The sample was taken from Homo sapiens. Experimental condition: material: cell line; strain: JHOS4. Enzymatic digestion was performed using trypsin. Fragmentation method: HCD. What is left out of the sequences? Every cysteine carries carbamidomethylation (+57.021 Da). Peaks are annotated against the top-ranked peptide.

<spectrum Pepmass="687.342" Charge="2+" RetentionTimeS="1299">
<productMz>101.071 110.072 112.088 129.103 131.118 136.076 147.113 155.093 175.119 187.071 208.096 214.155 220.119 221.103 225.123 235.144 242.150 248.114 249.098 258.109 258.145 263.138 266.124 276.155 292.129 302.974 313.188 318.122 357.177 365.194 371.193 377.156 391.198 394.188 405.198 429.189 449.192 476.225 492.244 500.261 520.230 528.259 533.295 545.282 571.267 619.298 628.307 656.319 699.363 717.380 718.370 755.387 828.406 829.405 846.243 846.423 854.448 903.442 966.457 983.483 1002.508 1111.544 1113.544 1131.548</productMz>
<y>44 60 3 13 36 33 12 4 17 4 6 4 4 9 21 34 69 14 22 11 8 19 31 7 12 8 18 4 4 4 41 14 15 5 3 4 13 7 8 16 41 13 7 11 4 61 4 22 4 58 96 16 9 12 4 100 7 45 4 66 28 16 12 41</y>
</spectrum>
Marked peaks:
846.42	y7
242.15	b2
717.38	y6
903.44	y8
101.07	imm(Q)
1131.55	y10
371.19	b3
1002.51	y9
656.32	b6
225.12	b2-17
313.19	internal-PSK
129.10	y1-18
829.41	y7-17
147.11	y1
1113.54	y10-18
828.41	y7-18
258.15	y2-18
276.16	y2
533.30	y4
357.18	internal-QEV
214.16	a2
699.36	y6-18
405.20	y3
First choice: IQEVGEPSKEEK selected as M+1, 0.90
Modified residues: none; Elemental formula: C58H97N15O23; Monoisotopic mass: 1371.6882 Da; Share of listed intensity explained: 43%; Backbone bonds with an ion: 9 of 11; Protein match: Translocation protein SEC62 (SEC62, Q99442); Protein's organism: Homo sapiens; Residues the ladder does not order: I1-Q2, P7-S8
Further peaks fit a co-eluting peptide: VYQHQVVANCR (2+), giving y1 175.12, b2 263.14, b3 391.20, y3 449.19, y4 520.23, b4 528.26, y5 619.30, y6 718.37, b6 755.39, b7 854.45, y8 983.48, y9 1111.54